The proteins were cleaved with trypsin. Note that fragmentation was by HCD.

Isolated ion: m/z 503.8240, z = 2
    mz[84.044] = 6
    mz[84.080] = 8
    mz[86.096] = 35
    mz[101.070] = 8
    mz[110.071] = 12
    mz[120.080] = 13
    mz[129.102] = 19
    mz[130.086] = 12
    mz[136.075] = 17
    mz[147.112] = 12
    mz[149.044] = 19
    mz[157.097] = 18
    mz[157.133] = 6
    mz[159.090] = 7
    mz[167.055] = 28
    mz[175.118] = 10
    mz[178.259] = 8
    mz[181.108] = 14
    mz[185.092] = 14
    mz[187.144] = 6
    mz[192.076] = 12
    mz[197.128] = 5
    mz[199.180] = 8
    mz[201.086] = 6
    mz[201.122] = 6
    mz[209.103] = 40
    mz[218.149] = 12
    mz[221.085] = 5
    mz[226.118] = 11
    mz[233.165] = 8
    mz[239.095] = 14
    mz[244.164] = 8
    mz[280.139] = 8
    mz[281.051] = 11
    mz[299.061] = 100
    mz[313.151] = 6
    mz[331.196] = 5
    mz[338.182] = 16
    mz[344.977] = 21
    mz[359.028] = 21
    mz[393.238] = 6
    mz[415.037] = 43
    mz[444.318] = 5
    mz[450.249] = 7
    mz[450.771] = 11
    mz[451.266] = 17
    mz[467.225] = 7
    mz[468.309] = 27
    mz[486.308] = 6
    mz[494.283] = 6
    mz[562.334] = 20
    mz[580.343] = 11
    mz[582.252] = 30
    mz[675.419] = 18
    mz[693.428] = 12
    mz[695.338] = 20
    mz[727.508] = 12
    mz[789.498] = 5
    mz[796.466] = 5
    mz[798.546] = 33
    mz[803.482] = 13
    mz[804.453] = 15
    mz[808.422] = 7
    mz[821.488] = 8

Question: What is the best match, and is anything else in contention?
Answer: AHAGLIILAK (prob. 99%)

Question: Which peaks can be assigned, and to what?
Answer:
| m/z | ion |
|---|---|
| 147.112 | y1 |
| 218.149 | y2 |
| 444.318 | y4 |
| 727.508 | y7 |
| 798.546 | y8 |
| 468.309 | y9^2+ |
| 209.103 | b2 |
| 280.139 | b3 |
| 450.249 | b5 |
| 789.498 | b8 |
| 129.102 | y1-18 |
| 130.086 | y1-17 |
| 201.122 | y2-17 |
| 181.108 | a2 |
| 84.080 | imm. K-17 |
| 86.096 | imm. L/I |
| 110.071 | imm. H |

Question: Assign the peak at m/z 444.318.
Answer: m/z 444.318 is due to y4, that is, the last 4 residues (ILAK), charge 1+.

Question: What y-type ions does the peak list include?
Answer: y1, y2, y4, y7, y8 and y9.